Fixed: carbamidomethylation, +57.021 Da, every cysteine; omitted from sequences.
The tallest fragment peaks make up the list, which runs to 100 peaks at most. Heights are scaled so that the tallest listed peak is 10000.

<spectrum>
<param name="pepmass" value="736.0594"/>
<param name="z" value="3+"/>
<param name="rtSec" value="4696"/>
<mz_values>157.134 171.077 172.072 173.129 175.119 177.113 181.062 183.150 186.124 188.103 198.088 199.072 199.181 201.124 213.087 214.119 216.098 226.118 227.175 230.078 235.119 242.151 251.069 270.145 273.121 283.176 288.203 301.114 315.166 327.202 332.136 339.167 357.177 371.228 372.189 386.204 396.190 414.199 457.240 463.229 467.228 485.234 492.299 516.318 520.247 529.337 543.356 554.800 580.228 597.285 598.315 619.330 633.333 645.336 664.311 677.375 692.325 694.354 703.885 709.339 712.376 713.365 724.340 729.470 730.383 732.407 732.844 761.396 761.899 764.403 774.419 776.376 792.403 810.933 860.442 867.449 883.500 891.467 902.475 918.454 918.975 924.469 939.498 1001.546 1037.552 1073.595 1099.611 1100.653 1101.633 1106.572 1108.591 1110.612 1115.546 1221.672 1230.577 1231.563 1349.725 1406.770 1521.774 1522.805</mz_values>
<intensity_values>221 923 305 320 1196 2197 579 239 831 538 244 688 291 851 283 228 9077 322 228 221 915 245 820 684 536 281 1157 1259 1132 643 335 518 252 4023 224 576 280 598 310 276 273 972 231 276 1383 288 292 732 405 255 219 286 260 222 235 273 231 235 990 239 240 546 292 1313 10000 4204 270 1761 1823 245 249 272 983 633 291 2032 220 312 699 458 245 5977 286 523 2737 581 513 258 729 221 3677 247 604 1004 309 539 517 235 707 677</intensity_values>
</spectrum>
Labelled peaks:
175.12 y1
463.23 y5
520.25 y6
633.33 y7
730.38 y8
867.45 y9
924.47 y10
1037.55 y11
1108.59 y12
554.80 y12²⁺
1221.67 y13
1349.73 y15
1406.77 y16
703.89 y16²⁺
712.38 y8-H2O
713.37 y8-NH3
357.18 y8-NH3²⁺
226.12 b2-H2O
242.15 GAI internal
315.17 TNV internal
Match: [+43.0058]-ISKTNVNGGAIALGHPLGGSGSR, 0.85
Chemical formula: C92H156N32O31; Calculated mass: 2205.1614 Da; Mass error: -2.3 ppm; Matched intensity: 37%; Backbone bonds with an ion: 12 of 22; From protein: 3-ketoacyl-CoA thiolase, mitochondrial (ACAA2, P42765); Organism: Homo sapiens

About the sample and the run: Species: Homo sapiens. The sample: material: colon mucosa biopsy; clinical group: rheumatoid arthritis, gastrointestinal healthy; method: label-free LC-MS/MS, Q Exactive Plus, positive DDA. Ion dissociation was performed by HCD.